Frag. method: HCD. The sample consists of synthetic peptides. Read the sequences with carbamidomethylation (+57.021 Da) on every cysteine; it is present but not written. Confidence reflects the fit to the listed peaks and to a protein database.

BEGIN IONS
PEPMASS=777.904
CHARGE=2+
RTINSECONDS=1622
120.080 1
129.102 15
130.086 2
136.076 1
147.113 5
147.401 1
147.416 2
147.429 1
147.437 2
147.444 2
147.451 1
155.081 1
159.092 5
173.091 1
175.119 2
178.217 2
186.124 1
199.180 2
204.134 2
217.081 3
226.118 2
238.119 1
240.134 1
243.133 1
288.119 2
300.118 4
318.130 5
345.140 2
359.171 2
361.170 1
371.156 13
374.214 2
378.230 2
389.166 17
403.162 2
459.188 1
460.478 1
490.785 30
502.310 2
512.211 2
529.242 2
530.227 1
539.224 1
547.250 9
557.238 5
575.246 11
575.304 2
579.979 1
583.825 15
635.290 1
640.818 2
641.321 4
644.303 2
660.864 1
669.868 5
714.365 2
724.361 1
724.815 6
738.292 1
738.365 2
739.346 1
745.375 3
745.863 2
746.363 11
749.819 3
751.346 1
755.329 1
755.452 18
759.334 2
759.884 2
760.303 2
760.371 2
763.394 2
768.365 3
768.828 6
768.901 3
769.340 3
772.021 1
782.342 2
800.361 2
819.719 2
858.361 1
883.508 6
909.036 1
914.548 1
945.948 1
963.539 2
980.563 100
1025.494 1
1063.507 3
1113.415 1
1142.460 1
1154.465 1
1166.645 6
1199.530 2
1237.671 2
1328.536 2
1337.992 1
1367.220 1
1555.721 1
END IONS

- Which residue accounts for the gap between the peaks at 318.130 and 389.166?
  Gap: 71.036 | Match: alanine (A) | Residue mass: 71.037

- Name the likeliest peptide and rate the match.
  {"TDTAWPGAPGVKQAR": "high"}

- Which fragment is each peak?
  y1 +R at 175.119; y3 +QA at 374.214; y4 +K at 502.310; y7 +PGV at 755.452; y7++ at 378.230; y9 +GA at 883.508; y10 +P at 980.563; y10++ at 490.785; y11 +W at 1166.645; y11++ at 583.825; y12 +A at 1237.671; y13++ +T at 669.868; b2 +TD at 217.081; b3 +T at 318.130; b4 +A at 389.166; b5 +W at 575.246; b8 +PGA at 800.361; y10-NH3 at 963.539; y13-H2O++ at 660.864; b3-H2O at 300.118; b4-H2O at 371.156; b5-H2O at 557.238; b8-H2O at 782.342; a4 at 361.170; a5 at 547.250; precursor-H2O++ at 768.901; internal-PG at 155.081; internal-TA at 173.091; internal-PGA at 226.118; internal-DTA at 288.119; internal-TAW at 359.171; Imm-W at 159.092

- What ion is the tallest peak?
  What appears at m/z 980.563 is y10, namely the last 10 residues (PGAPGVKQAR), charge 1+.

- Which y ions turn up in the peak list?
  y1, y3, y4, y7, y9, y10, y11, y12 and y13.

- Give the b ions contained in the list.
  b2, b3, b4, b5 and b8.